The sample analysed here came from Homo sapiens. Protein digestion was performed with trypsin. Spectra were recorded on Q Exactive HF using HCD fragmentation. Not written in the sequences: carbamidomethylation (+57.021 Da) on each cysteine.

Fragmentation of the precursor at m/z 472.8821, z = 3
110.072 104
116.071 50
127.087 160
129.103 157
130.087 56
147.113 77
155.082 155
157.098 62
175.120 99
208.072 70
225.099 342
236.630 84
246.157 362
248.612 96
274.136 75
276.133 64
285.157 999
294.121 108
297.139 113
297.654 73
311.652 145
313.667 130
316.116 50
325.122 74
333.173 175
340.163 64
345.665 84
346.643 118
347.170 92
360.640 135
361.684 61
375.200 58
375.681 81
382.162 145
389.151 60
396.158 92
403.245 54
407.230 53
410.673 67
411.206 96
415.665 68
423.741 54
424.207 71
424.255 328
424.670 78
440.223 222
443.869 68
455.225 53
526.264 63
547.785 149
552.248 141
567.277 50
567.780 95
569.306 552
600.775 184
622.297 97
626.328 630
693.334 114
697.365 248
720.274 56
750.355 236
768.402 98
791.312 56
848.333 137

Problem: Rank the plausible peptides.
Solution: SHS[Phospho]KEAAGPPEAR
Match probability: 99%

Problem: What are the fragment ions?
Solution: 175.120 y1, 246.157 y2, 375.200 y3, 236.630 y4++, 569.306 y5, 285.157 y5++, 626.328 y6, 313.667 y6++, 697.365 y7, 768.402 y8, 443.869 y12+++, 225.099 b2, 325.122 b5++, 720.274 b6, 360.640 b6++, 791.312 b7, 396.158 b7++, 848.333 b8, 424.670 b8++, 455.225 y4-NH3, 547.785 y11-H3PO4++, 294.121 b3-H3PO4, 276.133 b5-H3PO4++, 316.116 b5-H2O++, 622.297 b6-H3PO4, 311.652 b6-H3PO4++, 693.334 b7-H3PO4, 347.170 b7-H3PO4++, 750.355 b8-H3PO4, 375.681 b8-H3PO4++, 415.665 b8-H2O++, 424.207 b9-H3PO4++, 440.223 precursor-H3PO4+++, 127.087 internal-GP-CO, 155.082 internal-GP, 110.072 imm. H